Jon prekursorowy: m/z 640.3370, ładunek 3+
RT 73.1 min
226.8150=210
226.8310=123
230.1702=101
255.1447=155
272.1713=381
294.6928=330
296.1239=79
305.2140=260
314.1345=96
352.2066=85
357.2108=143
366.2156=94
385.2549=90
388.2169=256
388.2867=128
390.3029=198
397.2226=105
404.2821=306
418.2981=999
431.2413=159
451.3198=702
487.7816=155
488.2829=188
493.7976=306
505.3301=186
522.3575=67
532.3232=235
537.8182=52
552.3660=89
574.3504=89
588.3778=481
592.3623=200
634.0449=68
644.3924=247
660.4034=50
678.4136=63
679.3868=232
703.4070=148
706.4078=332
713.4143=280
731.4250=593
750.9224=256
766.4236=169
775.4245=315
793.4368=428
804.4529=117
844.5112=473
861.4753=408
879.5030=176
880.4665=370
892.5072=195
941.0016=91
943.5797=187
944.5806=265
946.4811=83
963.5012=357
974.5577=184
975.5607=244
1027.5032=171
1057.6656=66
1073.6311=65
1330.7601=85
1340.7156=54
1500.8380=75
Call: [+304.2071]-VTSNSVM[+15.9949]NSFFIPR
How sure: firm, 99%
Runners-up: none found
Calculated monoisotopic mass: 1917.9943 Da
Precursor error: -2.7 ppm
Bond coverage: 12 of 13
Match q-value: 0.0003
Measured neutral mass: 1917.989 Da
Stretches of unproven order: P13-R14
Marked peaks:
m/z 793.44: b5
m/z 272.17: y2
m/z 880.47: y7
m/z 963.50: y8-CH4SO
m/z 706.41: b4
m/z 775.42: b5-H2O
m/z 404.28: b1
m/z 305.21: intact tag
m/z 532.32: y4
m/z 679.39: y5
m/z 592.36: b3
m/z 892.51: b6
m/z 505.33: b2
m/z 1027.50: y8
m/z 766.42: y6
m/z 255.14: y2-NH3
m/z 385.25: y3
m/z 574.35: b3-H2O
m/z 678.41: a4
Likely co-fragmented peptide: [+304.2071]-LPESLVLGTDHK[+304.2071], 3+, precursor 639.71. Ions: y1 451.32, y2 588.38, b3 644.39, y3 703.41, b4 731.43, y4 804.45, b5 844.51, y5 861.48, b6 943.58, y6 974.56, y7 1073.63

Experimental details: Proteolysis: trypsin. The mass spectrometer used for acquisition was Orbitrap Fusion Lumos.